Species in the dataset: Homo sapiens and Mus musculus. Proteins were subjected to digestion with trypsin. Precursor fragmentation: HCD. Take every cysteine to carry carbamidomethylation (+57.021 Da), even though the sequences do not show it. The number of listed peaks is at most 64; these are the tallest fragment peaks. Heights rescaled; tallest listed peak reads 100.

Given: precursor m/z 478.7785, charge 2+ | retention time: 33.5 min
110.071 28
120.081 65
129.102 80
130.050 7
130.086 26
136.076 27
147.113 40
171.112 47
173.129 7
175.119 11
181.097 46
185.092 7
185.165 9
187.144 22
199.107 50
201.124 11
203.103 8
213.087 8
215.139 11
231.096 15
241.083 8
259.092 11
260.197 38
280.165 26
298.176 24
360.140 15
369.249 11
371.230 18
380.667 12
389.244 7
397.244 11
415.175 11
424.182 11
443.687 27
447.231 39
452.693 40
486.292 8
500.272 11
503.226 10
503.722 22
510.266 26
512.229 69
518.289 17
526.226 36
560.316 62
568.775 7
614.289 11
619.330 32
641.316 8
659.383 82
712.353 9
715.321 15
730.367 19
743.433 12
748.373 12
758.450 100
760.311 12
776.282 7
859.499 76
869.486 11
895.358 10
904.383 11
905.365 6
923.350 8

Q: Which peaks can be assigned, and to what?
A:
175.12 y1
447.23 y4
560.32 y5
659.38 y6
758.45 y7
859.50 y8
199.11 b2
298.18 b3
397.24 b4
181.10 b2-H2O
280.17 b3-H2O
171.11 a2
369.25 a4

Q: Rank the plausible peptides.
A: PTVVISQGR [confident, 99%]

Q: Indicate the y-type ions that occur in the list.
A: y1, y4, y5, y6, y7 and y8.

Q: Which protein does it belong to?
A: Dihydropyrimidinase-related protein 4 (Dpysl4, O35098, Mus musculus), residues 443 to 451.